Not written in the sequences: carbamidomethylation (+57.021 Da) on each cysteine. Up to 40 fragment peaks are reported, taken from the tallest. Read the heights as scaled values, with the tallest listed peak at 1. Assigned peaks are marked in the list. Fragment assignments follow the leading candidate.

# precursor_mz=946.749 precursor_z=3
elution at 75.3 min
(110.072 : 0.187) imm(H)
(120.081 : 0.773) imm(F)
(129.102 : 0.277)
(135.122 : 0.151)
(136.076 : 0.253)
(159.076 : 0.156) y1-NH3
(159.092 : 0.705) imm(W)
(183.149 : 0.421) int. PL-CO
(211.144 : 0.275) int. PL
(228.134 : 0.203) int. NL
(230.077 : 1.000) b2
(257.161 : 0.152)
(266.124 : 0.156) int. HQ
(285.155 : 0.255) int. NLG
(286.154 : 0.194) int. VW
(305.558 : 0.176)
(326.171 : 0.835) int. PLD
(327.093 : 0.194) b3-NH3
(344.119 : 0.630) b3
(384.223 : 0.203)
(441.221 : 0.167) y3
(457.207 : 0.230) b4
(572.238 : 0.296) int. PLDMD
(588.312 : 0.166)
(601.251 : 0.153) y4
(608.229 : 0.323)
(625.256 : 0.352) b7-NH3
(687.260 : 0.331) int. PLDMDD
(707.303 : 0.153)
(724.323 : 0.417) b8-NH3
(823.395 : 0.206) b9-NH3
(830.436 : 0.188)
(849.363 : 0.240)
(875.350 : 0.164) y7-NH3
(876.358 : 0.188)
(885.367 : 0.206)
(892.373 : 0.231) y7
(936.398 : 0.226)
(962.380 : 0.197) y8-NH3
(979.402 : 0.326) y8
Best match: DNNLGGAVVWPLDMDDFSGSFCHQR[Deamidated]
Confidence: less likely, 35%
Lower-ranked matches: anything else (more likely than not, 65%)

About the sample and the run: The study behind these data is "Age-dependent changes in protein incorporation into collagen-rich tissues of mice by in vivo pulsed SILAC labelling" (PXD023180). Sample species: Mus musculus. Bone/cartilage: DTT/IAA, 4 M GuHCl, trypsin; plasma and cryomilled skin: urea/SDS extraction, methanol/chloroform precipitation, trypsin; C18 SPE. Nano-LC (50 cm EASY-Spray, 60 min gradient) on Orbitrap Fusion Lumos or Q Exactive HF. Experimental condition: treatment: pulsed SILAC heavy lysine diet. Digestion protease: trypsin. Fragmentation method: HCD.